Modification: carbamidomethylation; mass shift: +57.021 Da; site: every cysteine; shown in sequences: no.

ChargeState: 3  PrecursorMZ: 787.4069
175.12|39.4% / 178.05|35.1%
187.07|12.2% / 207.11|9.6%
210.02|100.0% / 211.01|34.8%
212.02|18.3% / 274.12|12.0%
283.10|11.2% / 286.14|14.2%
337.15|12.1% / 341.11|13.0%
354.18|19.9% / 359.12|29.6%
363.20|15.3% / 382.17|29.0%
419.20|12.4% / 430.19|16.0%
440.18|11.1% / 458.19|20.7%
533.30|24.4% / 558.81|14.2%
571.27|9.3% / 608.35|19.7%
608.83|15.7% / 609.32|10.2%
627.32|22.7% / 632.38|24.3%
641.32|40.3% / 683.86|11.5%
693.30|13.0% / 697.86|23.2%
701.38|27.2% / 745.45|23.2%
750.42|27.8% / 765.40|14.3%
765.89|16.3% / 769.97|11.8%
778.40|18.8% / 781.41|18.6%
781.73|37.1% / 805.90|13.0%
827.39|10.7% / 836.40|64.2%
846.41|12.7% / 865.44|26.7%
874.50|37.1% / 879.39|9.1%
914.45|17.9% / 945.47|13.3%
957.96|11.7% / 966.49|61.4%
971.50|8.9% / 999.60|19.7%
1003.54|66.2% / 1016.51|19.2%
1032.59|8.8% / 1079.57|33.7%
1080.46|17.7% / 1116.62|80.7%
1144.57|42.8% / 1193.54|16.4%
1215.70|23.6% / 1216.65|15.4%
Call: FRDPSSVGVAQHLTN(deam)TVFIDR
Est. probability: 0.99
Modified residues: deamidation on N15
Elemental formula: C104H162N30O33
Calculated monoisotopic mass: 2359.1921 Da
Error: +2.9 ppm
Intensity explained: 31%
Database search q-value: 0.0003
Order taken from the database: F1-D3, P4-G8, T16-D20
Assigned peaks: 175.12 (y1), 337.15 (b6-NH3 2+), 419.20 (b3), 641.32 (b12 2+), 697.86 (b13 2+), 750.42 (y6), 781.41 (parent-H2O 3+), 781.73 (parent-NH3 3+), 805.90 (b15 2+), 846.41 (b8), 865.44 (y7), 914.45 (y17-NH3 2+), 945.47 (b9), 966.49 (y8), 971.50 (y18 2+), 1016.51 (b10), 1079.57 (y9), 1144.57 (b11), 1216.65 (y10)

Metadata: Species in the dataset: Homo sapiens and Mus musculus. Proteolytic enzyme: trypsin. The instrument was Q Exactive.